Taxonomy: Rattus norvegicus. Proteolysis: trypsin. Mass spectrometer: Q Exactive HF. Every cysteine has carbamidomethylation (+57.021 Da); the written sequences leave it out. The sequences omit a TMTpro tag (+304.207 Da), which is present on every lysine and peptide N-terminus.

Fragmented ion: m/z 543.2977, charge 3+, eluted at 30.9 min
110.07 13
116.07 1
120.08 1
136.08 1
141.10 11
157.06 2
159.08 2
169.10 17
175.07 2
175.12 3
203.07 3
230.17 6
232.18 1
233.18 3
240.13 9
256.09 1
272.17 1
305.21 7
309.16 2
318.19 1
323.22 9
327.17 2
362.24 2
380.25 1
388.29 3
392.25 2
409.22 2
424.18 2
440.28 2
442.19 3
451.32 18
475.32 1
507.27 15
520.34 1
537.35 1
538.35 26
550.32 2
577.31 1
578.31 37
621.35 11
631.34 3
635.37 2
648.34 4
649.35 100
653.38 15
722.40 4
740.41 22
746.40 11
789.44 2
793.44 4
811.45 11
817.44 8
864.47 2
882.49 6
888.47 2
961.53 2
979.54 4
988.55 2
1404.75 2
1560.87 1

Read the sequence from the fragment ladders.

The precursor sits at m/z 543.2977 with charge 3+, so the neutral mass is 1626.871 Da.

Here is the y series, read from the C-terminus and starting from water plus a proton (19.018):
y1 451.32: +432.30 = K(+304.21)
y2 538.35: +87.03 = S
y3 653.38: +115.03 = D
y4 740.41: +87.03 = S
y5 811.45: +71.04 = A
y6 882.49: +71.04 = A
y7 979.54: +97.05 = P
From the last y ion to the whole peptide (MH+): 648.34 = a gap that this step does not resolve

b series (read from the N-terminus; start 1.007, a proton):
b1 392.25: +391.24 = S with the terminal +304.21
b2 507.27: +115.02 = D
b3 578.31: +71.04 = A
b4 649.35: +71.04 = A
b5 746.40: +97.05 = P
b6 817.44: +71.04 = A
b7 888.47: +71.03 = A

The matched peptide reads SDAAPAASDSK and has a calculated mass of 1626.871 Da.

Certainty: 0.99
Marked peaks:
141.10  int AP-CO
159.08  int AS
169.10  int AP
175.07  int SD-CO
203.07  int SD
240.13  int AAP
305.21  whole tag
318.19  y3-H2O++
327.17  int PAAS
392.25  b1
442.19  int PAASD
451.32  y1
507.27  b2
520.34  y2-H2O
538.35  y2
550.32  a3
578.31  b3
621.35  a4
631.34  b4-H2O
635.37  y3-H2O
649.35  b4
653.38  y3
722.40  y4-H2O
740.41  y4
746.40  b5
789.44  a6
793.44  y5-H2O
811.45  y5
817.44  b6
864.47  y6-H2O
882.49  y6
888.47  b7
961.53  y7-H2O
979.54  y7